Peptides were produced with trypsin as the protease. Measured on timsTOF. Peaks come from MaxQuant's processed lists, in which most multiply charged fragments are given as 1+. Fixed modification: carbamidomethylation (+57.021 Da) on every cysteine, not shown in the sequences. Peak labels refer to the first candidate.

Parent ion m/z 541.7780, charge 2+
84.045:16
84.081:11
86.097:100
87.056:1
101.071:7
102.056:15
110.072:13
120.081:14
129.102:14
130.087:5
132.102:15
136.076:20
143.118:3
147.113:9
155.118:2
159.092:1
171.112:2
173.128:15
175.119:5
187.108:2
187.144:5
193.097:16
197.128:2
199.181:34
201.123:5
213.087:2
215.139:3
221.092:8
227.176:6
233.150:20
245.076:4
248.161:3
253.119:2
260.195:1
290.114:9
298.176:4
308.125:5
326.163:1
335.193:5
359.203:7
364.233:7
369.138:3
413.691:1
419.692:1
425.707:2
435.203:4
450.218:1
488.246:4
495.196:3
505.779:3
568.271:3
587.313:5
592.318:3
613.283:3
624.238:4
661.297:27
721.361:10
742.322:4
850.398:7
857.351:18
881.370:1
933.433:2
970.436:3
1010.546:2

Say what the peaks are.
- 86.097: L/I immonium
- 199.181: a2
- 233.150: y2
- 84.045: E-H2O immonium
- 102.056: E immonium
- 132.102: y1
- 110.072: H immonium
- 721.361: b7
- 850.398: b8
- 364.233: b3
- 227.176: b2
- 592.318: b6
- 215.139: y2-H2O
- 933.433: b9-H2O
- 425.707: b8^2
- 419.692: y8-H2O^2
- 87.056: N immonium

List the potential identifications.
- LIHGGNEETL 0.99

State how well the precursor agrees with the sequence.
Since the calculated m/z is 541.7775, the error works out to +1.0 ppm.

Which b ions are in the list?
b2, b3, b6, b7 and b8.